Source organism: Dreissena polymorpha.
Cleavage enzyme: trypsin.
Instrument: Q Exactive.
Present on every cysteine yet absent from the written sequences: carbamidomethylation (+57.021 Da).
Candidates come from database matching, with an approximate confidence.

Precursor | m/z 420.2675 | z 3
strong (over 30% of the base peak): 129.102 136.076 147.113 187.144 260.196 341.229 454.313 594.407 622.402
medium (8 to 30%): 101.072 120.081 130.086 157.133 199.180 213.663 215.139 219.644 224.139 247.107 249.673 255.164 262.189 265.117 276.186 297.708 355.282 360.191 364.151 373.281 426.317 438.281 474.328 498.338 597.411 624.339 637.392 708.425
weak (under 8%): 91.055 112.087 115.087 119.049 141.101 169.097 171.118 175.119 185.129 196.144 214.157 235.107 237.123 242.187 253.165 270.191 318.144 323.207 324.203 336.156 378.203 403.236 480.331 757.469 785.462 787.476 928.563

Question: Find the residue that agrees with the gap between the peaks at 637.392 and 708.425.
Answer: For a gap of 71.033, the match is alanine (A), with residue mass 71.037.

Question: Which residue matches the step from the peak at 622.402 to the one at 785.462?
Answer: The observed gap, 163.060, agrees with the residue mass of tyrosine (Y), 163.063.

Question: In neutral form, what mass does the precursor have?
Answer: The expression (m/z − 1.00728) × 3 evaluates to 1257.781 Da.

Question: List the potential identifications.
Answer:
1) ALRIPAYTIIK 0.99

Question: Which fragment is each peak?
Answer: immonium R-NH3 = 112.09, y1-H2O = 129.10, y1-NH3 = 130.09, immonium Y = 136.08, internal PA-CO = 141.10, y1 = 147.11, a2 = 157.13, internal PA = 169.10, b3++ = 171.12, b2 = 185.13, y3++ = 187.14, internal TI = 215.14, internal AY = 235.11, internal YT-CO = 237.12, y2-H2O = 242.19, internal YT-H2O = 247.11, y2 = 260.20, internal YT = 265.12, internal LR = 270.19, b5++ = 276.19, internal AYT-H2O = 318.14, b3-NH3 = 324.20, internal AYT = 336.16, b3 = 341.23, internal YTI-H2O = 360.19, y3 = 373.28, internal YTI = 378.20, a4 = 426.32, internal RIPA = 438.28, b4 = 454.31, y4 = 474.33, internal LRIP = 480.33, a6 = 594.41, b6 = 622.40, y5 = 637.39, y6 = 708.43, a7 = 757.47, b7 = 785.46, y7-H2O = 787.48

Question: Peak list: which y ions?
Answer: y1, y2, y3, y4, y5 and y6.

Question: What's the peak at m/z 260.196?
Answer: For m/z 260.196, the assignment is y2: the last 2 residues (IK), charge 1+.

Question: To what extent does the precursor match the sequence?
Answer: Theoretical m/z 420.2676; mass error -0.2 ppm.

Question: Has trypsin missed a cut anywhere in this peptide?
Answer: 1: after R3.